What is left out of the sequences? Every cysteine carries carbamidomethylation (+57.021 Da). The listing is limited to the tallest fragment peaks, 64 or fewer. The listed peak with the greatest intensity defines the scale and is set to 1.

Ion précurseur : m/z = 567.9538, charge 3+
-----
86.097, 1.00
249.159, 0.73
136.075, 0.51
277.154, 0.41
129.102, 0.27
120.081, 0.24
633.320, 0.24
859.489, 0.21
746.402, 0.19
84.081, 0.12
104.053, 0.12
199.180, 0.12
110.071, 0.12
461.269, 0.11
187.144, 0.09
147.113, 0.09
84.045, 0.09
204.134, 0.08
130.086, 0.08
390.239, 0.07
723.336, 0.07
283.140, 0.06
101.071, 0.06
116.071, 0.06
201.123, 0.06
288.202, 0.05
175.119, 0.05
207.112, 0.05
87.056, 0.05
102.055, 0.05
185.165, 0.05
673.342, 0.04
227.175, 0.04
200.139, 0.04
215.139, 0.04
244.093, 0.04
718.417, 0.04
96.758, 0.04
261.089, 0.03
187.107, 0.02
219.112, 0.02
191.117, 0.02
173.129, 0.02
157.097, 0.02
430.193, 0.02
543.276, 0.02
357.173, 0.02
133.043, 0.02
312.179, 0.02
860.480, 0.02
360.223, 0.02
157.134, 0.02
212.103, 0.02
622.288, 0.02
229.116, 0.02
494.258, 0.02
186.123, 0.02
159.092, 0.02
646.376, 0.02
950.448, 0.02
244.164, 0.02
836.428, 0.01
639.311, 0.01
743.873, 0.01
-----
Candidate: QDLPNALNISDMKDK (0.99)
Theoretical neutral mass: 1700.8403 Da | Bonds covered: 8 of 14 | Residues the ladder does not order: Q1-D2, P4-A6, S10-M12, K13-D14
Peak assignments:
-----
86.097, 1.00 L/I immonium
249.159, 0.73 ?
136.075, 0.51 ?
277.154, 0.41 ?
129.102, 0.27 y1-H2O
120.081, 0.24 ?
633.320, 0.24 ?
859.489, 0.21 ?
746.402, 0.19 ?
84.081, 0.12 K-NH3 immonium
104.053, 0.12 M immonium
199.180, 0.12 ?
110.071, 0.12 ?
461.269, 0.11 ?
187.144, 0.09 ?
147.113, 0.09 y1
84.045, 0.09 Q-NH3 immonium
204.134, 0.08 ?
130.086, 0.08 y1-NH3
390.239, 0.07 y3
723.336, 0.07 y6
283.140, 0.06 int PNA
101.071, 0.06 a1
116.071, 0.06 ?
201.123, 0.06 ?
288.202, 0.05 ?
175.119, 0.05 ?
207.112, 0.05 ?
87.056, 0.05 N immonium
102.055, 0.05 ?
185.165, 0.05 ?
673.342, 0.04 y12++
227.175, 0.04 ?
200.139, 0.04 ?
215.139, 0.04 ?
244.093, 0.04 b2
718.417, 0.04 ?
96.758, 0.04 ?
261.089, 0.03 ?
187.107, 0.02 y3-NH3++
219.112, 0.02 ?
191.117, 0.02 ?
173.129, 0.02 ?
157.097, 0.02 ?
430.193, 0.02 int NISD
543.276, 0.02 ?
357.173, 0.02 b3
133.043, 0.02 ?
312.179, 0.02 ?
860.480, 0.02 ?
360.223, 0.02 ?
157.134, 0.02 ?
212.103, 0.02 ?
622.288, 0.02 b6-NH3
229.116, 0.02 ?
494.258, 0.02 ?
186.123, 0.02 ?
159.092, 0.02 ?
646.376, 0.02 ?
950.448, 0.02 y8
244.164, 0.02 ?
836.428, 0.01 y7
639.311, 0.01 b6
743.873, 0.01 ?
-----

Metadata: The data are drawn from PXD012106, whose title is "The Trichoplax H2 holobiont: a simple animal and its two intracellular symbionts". The sample was sourced from Trichoplax sp. H2. Sample conditions: material: whole animals. Digestion protease: trypsin. Spectra were acquired by HCD fragmentation; the instrument was Q Exactive.